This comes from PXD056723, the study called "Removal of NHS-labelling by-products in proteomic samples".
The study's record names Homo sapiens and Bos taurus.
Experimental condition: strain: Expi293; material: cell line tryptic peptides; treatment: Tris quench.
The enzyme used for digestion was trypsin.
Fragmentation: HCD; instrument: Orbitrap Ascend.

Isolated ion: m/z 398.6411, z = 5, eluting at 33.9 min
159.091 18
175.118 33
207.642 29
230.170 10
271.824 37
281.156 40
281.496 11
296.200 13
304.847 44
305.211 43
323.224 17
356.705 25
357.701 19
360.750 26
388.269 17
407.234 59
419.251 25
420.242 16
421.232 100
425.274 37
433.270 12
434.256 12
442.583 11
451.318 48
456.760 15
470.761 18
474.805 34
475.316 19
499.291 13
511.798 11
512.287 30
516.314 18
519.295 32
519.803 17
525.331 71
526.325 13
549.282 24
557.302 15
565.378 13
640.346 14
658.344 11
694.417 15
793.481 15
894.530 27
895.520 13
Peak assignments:
451.318,y1
360.750,y3(2+)
425.274,y4(2+)
474.805,y5(2+)
525.331,y6(2+)
356.705,b3(2+)
421.232,b4(2+)
281.156,b4(3+)
470.761,b5(2+)
694.417,b3-H2O
512.287,b6-H2O(2+)
305.211,whole tag
Assignment: (tmtpro)-HRNEVTVELRK(tmtpro) (98%)
Elemental formula: C74[13C]14H151N23[15N]4O24; Precursor error: -4.3 ppm; Residues the ladder does not order: H1-N3, L9-R10